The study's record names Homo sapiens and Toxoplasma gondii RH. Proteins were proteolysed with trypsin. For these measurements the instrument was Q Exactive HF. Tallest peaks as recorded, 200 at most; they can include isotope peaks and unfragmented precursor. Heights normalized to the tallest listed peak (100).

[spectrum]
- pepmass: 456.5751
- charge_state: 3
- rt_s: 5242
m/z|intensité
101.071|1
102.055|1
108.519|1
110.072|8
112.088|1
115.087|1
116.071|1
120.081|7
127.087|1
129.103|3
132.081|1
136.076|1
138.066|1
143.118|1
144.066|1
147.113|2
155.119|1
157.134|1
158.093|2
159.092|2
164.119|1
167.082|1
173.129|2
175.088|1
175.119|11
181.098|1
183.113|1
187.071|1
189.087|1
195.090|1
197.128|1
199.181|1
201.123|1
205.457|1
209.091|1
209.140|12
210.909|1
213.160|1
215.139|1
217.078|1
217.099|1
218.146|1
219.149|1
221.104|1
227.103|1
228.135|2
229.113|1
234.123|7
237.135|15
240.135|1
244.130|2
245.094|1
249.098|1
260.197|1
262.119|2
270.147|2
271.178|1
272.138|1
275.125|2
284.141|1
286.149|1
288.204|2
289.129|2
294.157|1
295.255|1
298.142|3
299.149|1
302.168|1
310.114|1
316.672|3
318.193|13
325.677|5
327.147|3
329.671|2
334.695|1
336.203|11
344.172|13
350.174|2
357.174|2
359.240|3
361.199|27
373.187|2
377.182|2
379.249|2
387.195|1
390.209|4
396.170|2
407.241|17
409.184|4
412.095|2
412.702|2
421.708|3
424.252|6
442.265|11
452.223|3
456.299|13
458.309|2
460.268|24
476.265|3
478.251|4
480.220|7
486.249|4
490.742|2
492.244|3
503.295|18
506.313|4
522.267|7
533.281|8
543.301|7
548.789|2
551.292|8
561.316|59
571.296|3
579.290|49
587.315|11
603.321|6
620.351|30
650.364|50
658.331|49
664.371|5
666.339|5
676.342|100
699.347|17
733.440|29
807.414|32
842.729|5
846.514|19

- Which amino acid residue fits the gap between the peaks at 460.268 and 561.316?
  Observed 101.048, residue mass 101.048, matched to threonine (T).

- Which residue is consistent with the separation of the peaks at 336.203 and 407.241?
  With a residue mass of 71.037, alanine (A) matches the gap of 71.038.

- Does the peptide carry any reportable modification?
  Yes, this peptide has deamidation on N5.

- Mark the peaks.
  y5 = 676.342, y4 = 561.316, b6 = 579.290, y5-H2O = 658.331, y2 = 361.199, y3 = 460.268, b4 = 407.241, b2 = 237.135, b3-H2O = 318.193, y2-NH3 = 344.172, a2 = 209.140, b3 = 336.203, y1 = 175.119, a6 = 551.292, immonium H = 110.072, y4-H2O = 543.301, b5 = 522.267, a4 = 379.249, y1-NH3 = 158.093, internal TV-CO = 173.129, immonium W = 159.092, y5-H2O++ = 329.671, internal TV = 201.123, internal TV-H2O = 183.113, immonium R-NH3 = 112.088, internal AN[Deamidated] = 187.071

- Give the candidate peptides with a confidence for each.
  HVVAN[Deamidated]GLDTVWR 0.99

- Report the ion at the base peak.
  Ion: y5. m/z: 676.342. Corresponds to the last 5 residues (DTVWR), charge 1+.

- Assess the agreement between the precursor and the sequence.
  m/z (calc) = 456.5737; error = +3.0 ppm.

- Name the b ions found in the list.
  b2, b3, b4, b5 and b6.

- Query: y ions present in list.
  y1, y2, y3, y4 and y5.